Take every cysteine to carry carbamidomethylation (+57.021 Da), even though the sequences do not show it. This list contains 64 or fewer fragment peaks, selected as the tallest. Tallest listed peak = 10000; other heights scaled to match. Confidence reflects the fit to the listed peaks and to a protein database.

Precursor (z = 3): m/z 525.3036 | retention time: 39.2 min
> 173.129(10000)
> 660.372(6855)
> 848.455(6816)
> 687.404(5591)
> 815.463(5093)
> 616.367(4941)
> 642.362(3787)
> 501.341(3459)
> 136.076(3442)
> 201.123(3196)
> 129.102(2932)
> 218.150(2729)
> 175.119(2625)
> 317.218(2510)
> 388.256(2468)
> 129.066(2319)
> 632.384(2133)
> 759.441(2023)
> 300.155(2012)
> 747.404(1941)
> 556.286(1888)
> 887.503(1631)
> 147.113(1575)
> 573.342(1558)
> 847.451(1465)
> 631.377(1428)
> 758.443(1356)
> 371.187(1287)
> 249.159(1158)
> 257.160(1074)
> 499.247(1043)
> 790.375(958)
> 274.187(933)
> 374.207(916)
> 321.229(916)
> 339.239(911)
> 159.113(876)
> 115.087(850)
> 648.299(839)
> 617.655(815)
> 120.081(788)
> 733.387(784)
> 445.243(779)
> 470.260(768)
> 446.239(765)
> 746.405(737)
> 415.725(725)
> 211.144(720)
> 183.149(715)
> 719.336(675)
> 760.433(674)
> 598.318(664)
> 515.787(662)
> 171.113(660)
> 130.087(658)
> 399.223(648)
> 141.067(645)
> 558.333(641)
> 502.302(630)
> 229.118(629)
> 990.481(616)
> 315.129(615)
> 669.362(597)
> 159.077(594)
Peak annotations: 147.113 [y1 +K]; 218.150 [y2 +A]; 317.218 [y3 +V]; 159.113 [y3++]; 388.256 [y4 +A]; 501.341 [y5 +L]; 616.367 [y6 +D]; 687.404 [y7 +A]; 758.443 [y8 +A]; 815.463 [y9 +G]; 339.239 [b3 +KPI]; 502.302 [b4 +Y]; 573.342 [b5 +A]; 660.372 [b6 +S]; 759.441 [b7 +V]; 887.503 [b9 +GA]; 129.102 [y1-H2O]; 130.087 [y1-NH3]; 201.123 [y2-NH3]; 321.229 [b3-H2O]; 642.362 [b6-H2O]; 129.066 [int. GA]; 141.067 [int. AS-H2O]; 159.077 [int. AS]; 171.113 [int. AV]; 183.149 [int. PI-CO]; 211.144 [int. PI]; 229.118 [int. DL]; 300.155 [int. ADL]; 315.129 [int. GAAD]; 374.207 [int. PIY]; 399.223 [int. DLAV]; 445.243 [int. PIYA]; 136.076 [imm(Y)]
Assignment: KPIYASVGAADLAVAK, 99%
Modifications: none
Elemental formula: C72H120N18O21
Calculated mass: 1572.8875 Da
Explained intensity: 60%
Cleavages seen: 13 of 15
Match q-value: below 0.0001
Protein: Uncharacterized protein (FRAAL0955, Q0RS44)
Residues: 50-65
Measured neutral mass: 1572.889 Da
Residues whose order the peaks leave open: K1-I3

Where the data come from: Sample from Frankia alni ACN14a. Sample details: strain: ACN14a. The digestion used trypsin. The instrument in this experiment was Q Exactive.